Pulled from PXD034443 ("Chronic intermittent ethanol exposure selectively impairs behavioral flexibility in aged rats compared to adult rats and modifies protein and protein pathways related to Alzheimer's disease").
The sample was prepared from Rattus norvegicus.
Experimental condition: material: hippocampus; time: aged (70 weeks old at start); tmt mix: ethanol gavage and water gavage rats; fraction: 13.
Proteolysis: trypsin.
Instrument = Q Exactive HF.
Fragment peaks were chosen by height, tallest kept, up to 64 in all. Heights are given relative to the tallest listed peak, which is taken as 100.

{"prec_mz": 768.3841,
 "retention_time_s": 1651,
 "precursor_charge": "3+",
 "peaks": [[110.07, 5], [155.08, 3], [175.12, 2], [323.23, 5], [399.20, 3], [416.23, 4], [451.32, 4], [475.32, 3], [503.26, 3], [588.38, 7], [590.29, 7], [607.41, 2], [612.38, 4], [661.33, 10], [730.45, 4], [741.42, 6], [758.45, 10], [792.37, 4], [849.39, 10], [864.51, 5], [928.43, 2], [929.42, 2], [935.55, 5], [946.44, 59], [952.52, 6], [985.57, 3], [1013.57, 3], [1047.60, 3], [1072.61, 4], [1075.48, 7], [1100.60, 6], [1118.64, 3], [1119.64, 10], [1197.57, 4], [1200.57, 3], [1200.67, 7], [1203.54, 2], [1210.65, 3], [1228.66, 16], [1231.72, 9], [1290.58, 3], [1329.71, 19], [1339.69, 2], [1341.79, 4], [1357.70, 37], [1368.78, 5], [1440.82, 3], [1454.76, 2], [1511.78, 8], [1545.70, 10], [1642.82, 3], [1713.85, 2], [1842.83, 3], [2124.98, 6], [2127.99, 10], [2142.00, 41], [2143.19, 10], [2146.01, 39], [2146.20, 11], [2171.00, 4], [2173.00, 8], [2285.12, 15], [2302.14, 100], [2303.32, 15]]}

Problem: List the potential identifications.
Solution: {"[TMTpro]-RPAEPGTSQEPGMASSPSGR": "almost certain"}

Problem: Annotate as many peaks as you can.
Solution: y10 at 946.44, b10 at 1357.70, a10 at 1329.71, b9 at 1228.66, y9 at 849.39, y7 at 661.33, b4 at 758.45, y16 at 1545.70, b12 at 1511.78, y6 at 590.29, a9 at 1200.67, y11 at 1075.48, b4-NH3 at 741.42, b8 at 1100.60, y8 at 792.37, b3-NH3 at 612.38, a4 at 730.45, y4 at 416.23, a8 at 1072.61, b13 at 1642.82, b7 at 1013.57, y5 at 503.26, b9-H2O at 1210.65, y13 at 1290.58, a7 at 985.57, y4-NH3 at 399.20, y19 at 1842.83, b14 at 1713.85, b11 at 1454.76, y10-NH3 at 929.42, y12 at 1203.54, b10-H2O at 1339.69, y1 at 175.12, y10-H2O at 928.43